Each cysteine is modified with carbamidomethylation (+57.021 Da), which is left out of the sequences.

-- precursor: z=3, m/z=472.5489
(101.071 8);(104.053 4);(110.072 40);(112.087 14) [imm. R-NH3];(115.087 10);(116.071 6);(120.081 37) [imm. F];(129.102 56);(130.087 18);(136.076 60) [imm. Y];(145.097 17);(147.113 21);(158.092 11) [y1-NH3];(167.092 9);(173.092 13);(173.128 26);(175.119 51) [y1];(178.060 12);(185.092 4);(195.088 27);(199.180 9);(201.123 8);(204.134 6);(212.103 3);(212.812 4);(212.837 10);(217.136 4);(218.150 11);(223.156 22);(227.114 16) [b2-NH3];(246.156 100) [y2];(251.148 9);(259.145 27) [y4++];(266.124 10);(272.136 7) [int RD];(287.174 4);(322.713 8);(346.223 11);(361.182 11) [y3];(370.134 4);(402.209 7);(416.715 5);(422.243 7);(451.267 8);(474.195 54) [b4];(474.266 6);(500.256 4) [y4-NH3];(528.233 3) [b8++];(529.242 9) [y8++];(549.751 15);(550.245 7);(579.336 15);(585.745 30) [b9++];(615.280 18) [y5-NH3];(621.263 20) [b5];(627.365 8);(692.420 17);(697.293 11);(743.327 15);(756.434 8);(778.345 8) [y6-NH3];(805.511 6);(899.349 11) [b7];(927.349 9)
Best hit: SRDDFYDRDAR - high, 99%
Modified residues: none | Calculated mass: 1414.6226 Da | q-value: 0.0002 | From protein: RRM domain-containing protein (DPMN_064743, A0A9D4CCS4) | Location: 241-251 | Order not shown by the fragments: S1-D3, Y6-D7

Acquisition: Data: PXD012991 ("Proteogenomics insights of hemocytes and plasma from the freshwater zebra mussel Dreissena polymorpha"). Sample: Dreissena polymorpha. Enzyme: trypsin. Instrument | Q Exactive.